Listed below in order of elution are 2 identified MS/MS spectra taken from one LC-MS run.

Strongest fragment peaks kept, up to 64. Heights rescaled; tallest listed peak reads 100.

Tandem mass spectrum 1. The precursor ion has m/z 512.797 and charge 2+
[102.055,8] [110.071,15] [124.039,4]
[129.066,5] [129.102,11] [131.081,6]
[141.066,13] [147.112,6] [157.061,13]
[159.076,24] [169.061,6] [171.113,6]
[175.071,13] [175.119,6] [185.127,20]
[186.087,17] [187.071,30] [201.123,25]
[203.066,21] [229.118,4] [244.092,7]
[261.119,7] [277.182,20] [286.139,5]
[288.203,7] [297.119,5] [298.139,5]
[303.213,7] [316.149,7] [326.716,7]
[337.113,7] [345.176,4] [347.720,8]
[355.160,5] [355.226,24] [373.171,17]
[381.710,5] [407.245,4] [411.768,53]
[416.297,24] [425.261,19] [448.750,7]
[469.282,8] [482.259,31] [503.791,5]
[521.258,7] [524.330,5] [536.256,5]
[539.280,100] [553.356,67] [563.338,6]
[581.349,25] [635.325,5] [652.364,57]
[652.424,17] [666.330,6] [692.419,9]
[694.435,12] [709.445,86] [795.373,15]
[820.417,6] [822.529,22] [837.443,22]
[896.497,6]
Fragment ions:
147.112  y1 +K
303.213  y2 +R
416.297  y3 +L
553.356  y4 +H
277.182  y4^2
652.424  y5 +V
326.716  y5^2
709.445  y6 +G
355.226  y6^2
822.529  y7 +L
411.768  y7^2
469.282  y8^2 +D
203.066  b2 +SD
316.149  b3 +L
373.171  b4 +G
129.102  y1-H2O
692.419  y6-NH3
298.139  b3-H2O
355.160  b4-H2O
175.071  a2
345.176  a4
503.791  prec-H2O^2
171.113  int(LG)
201.123  int(DL-CO)
229.118  int(DL)
286.139  int(DLG)
110.071  imm(H)
Proposed peptides:
#1 SDLGVHLRK 0.99
Formula: C44H77N15O13
Stretches of unproven order: none

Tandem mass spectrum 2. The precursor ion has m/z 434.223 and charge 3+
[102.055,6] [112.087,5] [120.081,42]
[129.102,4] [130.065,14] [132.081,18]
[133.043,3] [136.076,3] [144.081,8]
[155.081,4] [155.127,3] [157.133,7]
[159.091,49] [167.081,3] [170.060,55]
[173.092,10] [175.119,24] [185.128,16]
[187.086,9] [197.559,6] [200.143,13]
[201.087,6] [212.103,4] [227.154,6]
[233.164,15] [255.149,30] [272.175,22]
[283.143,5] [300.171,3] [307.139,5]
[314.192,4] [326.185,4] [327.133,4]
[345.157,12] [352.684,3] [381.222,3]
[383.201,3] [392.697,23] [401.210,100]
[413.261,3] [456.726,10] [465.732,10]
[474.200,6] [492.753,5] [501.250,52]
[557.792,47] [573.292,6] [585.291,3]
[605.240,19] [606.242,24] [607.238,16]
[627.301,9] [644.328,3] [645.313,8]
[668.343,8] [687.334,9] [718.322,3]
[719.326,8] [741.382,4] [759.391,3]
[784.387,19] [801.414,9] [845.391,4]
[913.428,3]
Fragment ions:
175.119  y1 +R
352.684  y5^2
801.414  y6 +P
401.210  y6^2
465.732  y7^2 +E
501.250  y8^2 +A
557.792  y9^2 +L
300.171  b2 +WL
314.192  y2-NH3
413.261  y3-NH3
573.292  y4-NH3
687.334  y5-NH3
784.387  y6-NH3
392.697  y6-NH3^2
913.428  y7-NH3
456.726  y7-H2O^2
272.175  a2
157.133  int(LA-CO)
173.092  int(AE-CO)
185.128  int(LA)
201.087  int(AE)
212.103  int(PN)
627.301  int(PNC[Carbamidomethyl]VR)
102.055  imm(E)
112.087  imm(R-NH3)
133.043  imm(C(cam))
159.091  imm(W)
Proposed peptides:
#1 WLAEPNC[Carbamidomethyl]VRR 0.99
Formula: C56H89N19O15S
Stretches of unproven order: N6-R9

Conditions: The sample derives from Homo sapiens. Sample details: strain: HEK293; material: cells; extract: total proteome; method: SILAC labelling; fraction: 06. The sample was digested using trypsin. The spectra were recorded with HCD fragmentation.